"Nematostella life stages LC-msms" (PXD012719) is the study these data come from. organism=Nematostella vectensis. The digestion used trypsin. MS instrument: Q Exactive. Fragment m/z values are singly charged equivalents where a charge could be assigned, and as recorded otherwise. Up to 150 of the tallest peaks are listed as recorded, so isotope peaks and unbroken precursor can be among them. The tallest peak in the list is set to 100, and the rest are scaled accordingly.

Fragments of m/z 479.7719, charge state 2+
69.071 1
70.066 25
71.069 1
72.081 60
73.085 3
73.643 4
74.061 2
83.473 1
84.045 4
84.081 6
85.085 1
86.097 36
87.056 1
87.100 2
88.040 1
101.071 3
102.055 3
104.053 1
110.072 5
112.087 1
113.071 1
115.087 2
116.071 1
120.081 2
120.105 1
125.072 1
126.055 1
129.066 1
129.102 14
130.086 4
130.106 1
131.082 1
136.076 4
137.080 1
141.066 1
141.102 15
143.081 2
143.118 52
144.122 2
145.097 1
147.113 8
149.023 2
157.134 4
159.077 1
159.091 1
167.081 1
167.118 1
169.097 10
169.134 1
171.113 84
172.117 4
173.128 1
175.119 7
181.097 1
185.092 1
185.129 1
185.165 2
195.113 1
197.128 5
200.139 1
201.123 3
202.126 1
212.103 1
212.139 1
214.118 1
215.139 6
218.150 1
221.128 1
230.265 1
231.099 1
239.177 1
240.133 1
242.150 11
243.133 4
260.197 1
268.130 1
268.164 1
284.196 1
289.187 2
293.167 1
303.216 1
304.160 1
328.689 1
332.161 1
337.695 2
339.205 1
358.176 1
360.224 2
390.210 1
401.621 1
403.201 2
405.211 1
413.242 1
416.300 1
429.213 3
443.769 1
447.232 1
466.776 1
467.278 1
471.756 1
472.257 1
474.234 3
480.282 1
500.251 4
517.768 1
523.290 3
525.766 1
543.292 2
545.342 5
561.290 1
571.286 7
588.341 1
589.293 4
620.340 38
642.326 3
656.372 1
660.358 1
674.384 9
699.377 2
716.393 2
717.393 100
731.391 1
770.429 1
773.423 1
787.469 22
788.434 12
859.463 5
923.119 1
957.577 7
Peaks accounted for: 70.066 (imm. P), 71.069 (imm. P isotope), 72.081 (imm. V), 73.085 (imm. V isotope), 84.081 (imm. K-NH3), 85.085 (imm. K-NH3 isotope), 115.087 (AA-CO internal), 129.102 (y1-H2O), 130.086 (y1-NH3), 130.106 (y1-H2O isotope), 136.076 (imm. Y), 137.080 (imm. Y isotope), 141.102 (AP-CO internal), 143.081 (AA internal), 143.118 (a2), 144.122 (a2 isotope), 147.113 (y1), 167.118 (PP-CO internal), 169.097 (AP internal), 171.113 (b2), 172.117 (b2 isotope), 195.113 (PP internal), 200.139 (y2-H2O), 201.123 (y2-NH3), 202.126 (y2-NH3 isotope), 214.118 (AAA internal), 218.150 (y2), 240.133 (AAP internal), 242.150 (b3), 289.187 (y3), 332.161 (PYA internal), 339.205 (b4), 358.176 (PPY internal), 360.224 (y4), 403.201 (PYAA internal), 429.213 (APPY internal), 474.234 (PYAAA internal), 500.251 (PPYAA internal), 523.290 (y5), 571.286 (PPYAAA internal), 620.340 (y6), 717.393 (y7), 788.434 (y8), 859.463 (y9)
Possible identities:
1. VAAPPYAAAK	99%
Formula: C45H71N11O12 | Matched intensity: 73% | Backbone bonds with an ion: 9 of 9 | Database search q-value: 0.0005 | Source protein: 60S ribosomal protein L7a (NEMVEDRAFT_v1g236492, A7RN14) | Neutral mass: 957.529 Da | Order not fixed by the main ion series: none